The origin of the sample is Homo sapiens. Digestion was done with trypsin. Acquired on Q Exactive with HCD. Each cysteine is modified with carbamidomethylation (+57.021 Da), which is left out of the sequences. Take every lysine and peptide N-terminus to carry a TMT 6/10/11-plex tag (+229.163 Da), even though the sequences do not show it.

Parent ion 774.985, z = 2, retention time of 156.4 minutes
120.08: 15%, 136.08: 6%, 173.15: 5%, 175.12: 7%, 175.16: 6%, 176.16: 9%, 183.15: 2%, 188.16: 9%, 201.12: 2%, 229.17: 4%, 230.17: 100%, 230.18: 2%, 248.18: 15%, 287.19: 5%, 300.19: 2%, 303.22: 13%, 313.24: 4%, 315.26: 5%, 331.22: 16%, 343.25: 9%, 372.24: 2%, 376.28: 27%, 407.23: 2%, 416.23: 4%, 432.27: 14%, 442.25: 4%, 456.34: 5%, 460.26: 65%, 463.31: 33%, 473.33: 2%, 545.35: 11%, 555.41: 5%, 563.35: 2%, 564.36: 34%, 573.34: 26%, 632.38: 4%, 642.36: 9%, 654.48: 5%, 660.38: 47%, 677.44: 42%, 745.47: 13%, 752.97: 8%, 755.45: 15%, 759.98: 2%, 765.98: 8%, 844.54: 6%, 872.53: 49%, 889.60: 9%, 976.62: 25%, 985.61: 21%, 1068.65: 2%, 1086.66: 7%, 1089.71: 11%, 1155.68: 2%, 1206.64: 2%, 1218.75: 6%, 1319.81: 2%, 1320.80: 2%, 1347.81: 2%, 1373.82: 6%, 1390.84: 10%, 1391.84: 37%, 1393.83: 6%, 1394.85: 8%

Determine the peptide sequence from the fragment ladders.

The 2+ precursor at m/z 774.985 corresponds to a neutral mass of 1547.955 Da.

The y-ion series, read from the C-terminus, with a start of 19.018 (water plus a proton):
y1 376.28: +357.26 = K(+229.16)
y2 463.31: +87.03 = S
y3 564.36: +101.05 = T
y4 677.44: +113.08 = L/I
y6 889.60: +212.16 = a gap that fits L/I + V (order open)
y7 976.62: +87.02 = S
y8 1089.71: +113.09 = L/I
y9 1218.75: +129.04 = E
Last y ion to MH+: 330.21 = T with the terminal +229.16

b ladder (N-terminus first), start = proton (1.007):
b1 331.22: +330.21 = T with the terminal +229.16
b2 460.26: +129.04 = E
b3 573.34: +113.08 = L/I
b4 660.38: +87.04 = S
b6 872.53: +212.15 = a gap that fits L/I + V (order open)
b7 985.61: +113.08 = L/I
b8 1086.66: +101.05 = T
From the end of the b ladder to the whole peptide (MH+, less water): 444.29 = a gap that fits K(+229.16) + S (order open)

What the steps support is TELS(212.15 Da)LTSK; they leave the rest open. L = Leu or Ile.

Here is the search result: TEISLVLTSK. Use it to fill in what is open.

LV weighs 212.152, for the gap of 212.15.
The whole peptide comes to 1547.954 Da, against 1547.955 measured.

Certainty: very high
Fragment ions:
201.12 → int. IS
230.17 → tag ion
300.19 → int. SLV
303.22 → a1
331.22 → b1
376.28 → y1
432.27 → a2
442.25 → b2-H2O
460.26 → b2
463.31 → y2
564.36 → y3
573.34 → b3
632.38 → a4
642.36 → b4-H2O
660.38 → b4
677.44 → y4
755.45 → b5-H2O
765.98 → precursor-H2O^2
844.54 → a6
872.53 → b6
889.60 → y6
976.62 → y7
985.61 → b7
1068.65 → b8-H2O
1086.66 → b8
1089.71 → y8
1155.68 → b9-H2O
1218.75 → y9